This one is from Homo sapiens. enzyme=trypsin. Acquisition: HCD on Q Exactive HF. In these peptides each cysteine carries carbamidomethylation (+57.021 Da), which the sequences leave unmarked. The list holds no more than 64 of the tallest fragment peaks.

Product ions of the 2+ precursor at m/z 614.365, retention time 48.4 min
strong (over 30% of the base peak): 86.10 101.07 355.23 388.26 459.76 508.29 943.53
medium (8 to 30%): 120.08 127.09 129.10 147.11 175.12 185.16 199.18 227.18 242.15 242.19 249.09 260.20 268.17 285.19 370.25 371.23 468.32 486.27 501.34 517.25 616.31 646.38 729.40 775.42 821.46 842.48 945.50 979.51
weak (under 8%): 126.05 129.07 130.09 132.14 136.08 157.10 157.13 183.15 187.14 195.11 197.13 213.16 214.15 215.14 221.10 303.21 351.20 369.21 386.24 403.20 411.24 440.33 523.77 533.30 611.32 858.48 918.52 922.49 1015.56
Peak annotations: y1 +R 175.12 | y3 +NN 403.20 | y4 +N 517.25 | y5 +V 616.31 | y6 +L 729.40 | y7 +L 842.48 | y8 +T 943.53 | b2 +LK[Carbamyl] 285.19 | b3 +T 386.24 | b2-17 268.17 | b3-17 369.21 | imm(L/I) 86.10
Peptide: LK[Carbamyl]TLLVNNNR (65%); [Carbamyl]-LKTLLVNNNR (20%)
Protein match: U2 small nuclear ribonucleoprotein A' (SNRPA1, P09661)
Position in protein: 66-75
Species: Homo sapiens
Observed mass: 1226.715 Da